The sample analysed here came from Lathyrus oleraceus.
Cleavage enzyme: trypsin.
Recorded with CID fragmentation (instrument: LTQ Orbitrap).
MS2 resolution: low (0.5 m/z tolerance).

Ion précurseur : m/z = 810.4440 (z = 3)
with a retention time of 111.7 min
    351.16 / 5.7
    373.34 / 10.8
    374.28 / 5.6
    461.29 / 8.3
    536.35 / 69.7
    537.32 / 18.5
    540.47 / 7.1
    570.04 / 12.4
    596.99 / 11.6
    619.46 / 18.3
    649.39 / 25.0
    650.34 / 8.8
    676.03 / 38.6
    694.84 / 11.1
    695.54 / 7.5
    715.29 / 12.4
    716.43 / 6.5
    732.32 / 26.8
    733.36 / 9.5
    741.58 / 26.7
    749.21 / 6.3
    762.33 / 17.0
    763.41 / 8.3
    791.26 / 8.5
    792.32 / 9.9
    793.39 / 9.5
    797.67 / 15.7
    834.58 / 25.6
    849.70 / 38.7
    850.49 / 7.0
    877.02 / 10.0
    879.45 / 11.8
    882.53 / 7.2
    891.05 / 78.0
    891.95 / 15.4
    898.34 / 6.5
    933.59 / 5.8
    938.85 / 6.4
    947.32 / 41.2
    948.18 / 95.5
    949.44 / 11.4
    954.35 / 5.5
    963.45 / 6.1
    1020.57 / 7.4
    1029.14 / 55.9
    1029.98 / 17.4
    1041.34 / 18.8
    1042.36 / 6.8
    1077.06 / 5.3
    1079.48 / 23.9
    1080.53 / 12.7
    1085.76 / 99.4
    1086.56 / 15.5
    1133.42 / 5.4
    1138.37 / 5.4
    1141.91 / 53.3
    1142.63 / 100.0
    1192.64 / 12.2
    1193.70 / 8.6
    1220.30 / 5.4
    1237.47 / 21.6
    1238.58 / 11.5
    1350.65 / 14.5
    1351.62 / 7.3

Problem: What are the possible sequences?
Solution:
1) VLAGYNNPPDPVLMEGIIYLIK - 0.99

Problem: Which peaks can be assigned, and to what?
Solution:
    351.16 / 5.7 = none
    373.34 / 10.8 = y3
    374.28 / 5.6 = none
    461.29 / 8.3 = none
    536.35 / 69.7 = y4
    537.32 / 18.5 = y4 isotope
    540.47 / 7.1 = y9++
    570.04 / 12.4 = b11++
    596.99 / 11.6 = y10++
    619.46 / 18.3 = b12++
    649.39 / 25.0 = y5
    650.34 / 8.8 = y5 isotope
    676.03 / 38.6 = b13++
    694.84 / 11.1 = y12++
    695.54 / 7.5 = none
    715.29 / 12.4 = b7-NH3
    716.43 / 6.5 = b7-NH3 isotope
    732.32 / 26.8 = b7
    733.36 / 9.5 = b7 isotope
    741.58 / 26.7 = b14++
    749.21 / 6.3 = none
    762.33 / 17.0 = y6
    763.41 / 8.3 = y6 isotope
    791.26 / 8.5 = none
    792.32 / 9.9 = none
    793.39 / 9.5 = none
    797.67 / 15.7 = none
    834.58 / 25.6 = b16++
    849.70 / 38.7 = y15++
    850.49 / 7.0 = none
    877.02 / 10.0 = none
    879.45 / 11.8 = none
    882.53 / 7.2 = none
    891.05 / 78.0 = b17++
    891.95 / 15.4 = none
    898.34 / 6.5 = none
    933.59 / 5.8 = none
    938.85 / 6.4 = none
    947.32 / 41.2 = b18++
    948.18 / 95.5 = y8
    949.44 / 11.4 = none
    954.35 / 5.5 = y17-H2O++
    963.45 / 6.1 = y17++
    1020.57 / 7.4 = none
    1029.14 / 55.9 = b19++
    1029.98 / 17.4 = none
    1041.34 / 18.8 = b10
    1042.36 / 6.8 = b10 isotope
    1077.06 / 5.3 = none
    1079.48 / 23.9 = y9
    1080.53 / 12.7 = y9 isotope
    1085.76 / 99.4 = b20++
    1086.56 / 15.5 = none
    1133.42 / 5.4 = none
    1138.37 / 5.4 = b11
    1141.91 / 53.3 = b21++
    1142.63 / 100.0 = none
    1192.64 / 12.2 = y10
    1193.70 / 8.6 = y10 isotope
    1220.30 / 5.4 = none
    1237.47 / 21.6 = b12
    1238.58 / 11.5 = b12 isotope
    1350.65 / 14.5 = b13
    1351.62 / 7.3 = b13 isotope

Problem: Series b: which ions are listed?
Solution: b7, b10, b11, b12, b13, b14, b16, b17, b18, b19, b20 and b21.

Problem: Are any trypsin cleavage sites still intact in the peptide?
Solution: The peptide contains none.

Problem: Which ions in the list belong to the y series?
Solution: y3, y4, y5, y6, y8, y9, y10, y12, y15 and y17.